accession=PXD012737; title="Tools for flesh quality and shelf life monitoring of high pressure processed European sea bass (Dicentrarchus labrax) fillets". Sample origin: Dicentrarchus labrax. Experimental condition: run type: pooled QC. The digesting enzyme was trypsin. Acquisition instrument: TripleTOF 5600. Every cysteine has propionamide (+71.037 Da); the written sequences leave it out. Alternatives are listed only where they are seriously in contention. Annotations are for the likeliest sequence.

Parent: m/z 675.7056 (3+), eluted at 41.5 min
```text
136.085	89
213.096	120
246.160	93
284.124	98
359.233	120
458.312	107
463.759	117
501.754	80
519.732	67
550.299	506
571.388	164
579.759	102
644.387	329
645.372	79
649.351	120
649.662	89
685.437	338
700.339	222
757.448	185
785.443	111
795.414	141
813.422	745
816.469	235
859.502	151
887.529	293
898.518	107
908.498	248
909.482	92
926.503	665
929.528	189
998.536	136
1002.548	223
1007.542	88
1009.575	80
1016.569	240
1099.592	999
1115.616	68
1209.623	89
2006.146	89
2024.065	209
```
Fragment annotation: 246.16 (y2+ +AR), 458.31 (y4+ +VL), 571.39 (y5+ +L), 685.44 (y6+ +N), 816.47 (y7+ +M), 887.53 (y8+ +A), 1002.55 (y9+ +D), 1099.59 (y10+ +P), 550.30 (y10++), 700.34 (b6+), 813.42 (b7+ +L), 926.50 (b8+ +L), 463.76 (b8++), 1209.62 (b11+ +PDA), 795.41 (b7-H2O+), 908.50 (b8-H2O+), 909.48 (b8-NH3+), 898.52 (a8+), 284.12 (int(PDA))
ID: IQHSYALLPDAMNLVLAR
Conf.: near certain, 99%
PTMs: none
Calculated monoisotopic mass: 2024.0877 Da
Precursor error: +3.6 ppm
Explained intensity: 67%
Backbone bonds with an ion: 10 of 17
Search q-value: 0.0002
Protein match: Nebulin (NEB, A0A8C4F3W3)
Taxon: Dicentrarchus labrax
Neutral mass: 2024.095 Da
Order taken from the database: I1-A6, V15-L16, A17-R18